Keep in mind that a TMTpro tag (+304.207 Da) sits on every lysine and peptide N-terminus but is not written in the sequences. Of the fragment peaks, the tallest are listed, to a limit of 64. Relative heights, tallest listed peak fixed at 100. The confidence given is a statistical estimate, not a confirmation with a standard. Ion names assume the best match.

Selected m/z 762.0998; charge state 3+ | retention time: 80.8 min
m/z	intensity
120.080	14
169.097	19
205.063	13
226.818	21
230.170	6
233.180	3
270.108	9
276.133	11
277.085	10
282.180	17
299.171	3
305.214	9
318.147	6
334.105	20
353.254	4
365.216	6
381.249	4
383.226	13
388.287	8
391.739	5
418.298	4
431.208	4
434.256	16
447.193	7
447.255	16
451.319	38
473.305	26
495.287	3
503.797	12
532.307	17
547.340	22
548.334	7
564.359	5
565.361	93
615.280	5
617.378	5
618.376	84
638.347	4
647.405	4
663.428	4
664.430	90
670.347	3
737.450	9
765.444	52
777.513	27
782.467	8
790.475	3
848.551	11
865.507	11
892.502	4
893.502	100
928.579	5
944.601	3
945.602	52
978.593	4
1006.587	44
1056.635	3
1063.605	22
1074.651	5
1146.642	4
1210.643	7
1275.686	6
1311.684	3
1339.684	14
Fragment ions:
451.319	y1+ +K
565.361	y2+ +N
664.430	y3+ +V
777.513	y4+ +I
848.551	y5+ +A
945.602	y6+ +P
473.305	y6++
1074.651	y7+ +E
434.256	b1+ +E
547.340	b2+ +L
618.376	b3+ +A
765.444	b4+ +F
893.502	b5+ +Q
1006.587	b6+ +I
1063.605	b7+ +G
1210.643	b8+ +M[Oxidation]
1339.684	b9+ +E
548.334	y2-NH3+
647.405	y3-NH3+
928.579	y6-NH3+
1056.635	y7-H2O+
1146.642	b8-CH4SO+
1275.686	b9-CH4SO+
737.450	a4+
865.507	a5+
978.593	a6+
1311.684	a9+
169.097	PA internal
205.063	GM[Oxidation] internal
276.133	FQ internal
277.085	M[Oxidation]E internal
282.180	PAI internal
299.171	QIG internal
318.147	IGM[Oxidation] internal
334.105	GM[Oxidation]E internal
381.249	PAIV internal
447.193	IGM[Oxidation]E internal
120.080	imm F
305.214	tag ion
Best candidate: ELAFQIGM[Oxidation]EPAIVNK
Est. probability: 0.99
Modifications: oxidation on M8 | Chemical formula: C91[13C]14H172N20[15N]4O29S | Theoretical neutral mass: 2283.2794 Da | Error: -0.8 ppm | Bond coverage: 14 of 14 | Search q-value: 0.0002 | Observed mass: 2283.278 Da

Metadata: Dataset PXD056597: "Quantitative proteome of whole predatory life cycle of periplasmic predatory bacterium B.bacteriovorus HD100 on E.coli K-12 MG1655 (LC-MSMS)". This one is from Bdellovibrio bacteriovorus HD100. The digestion used trypsin. Spectra from Orbitrap Fusion Lumos.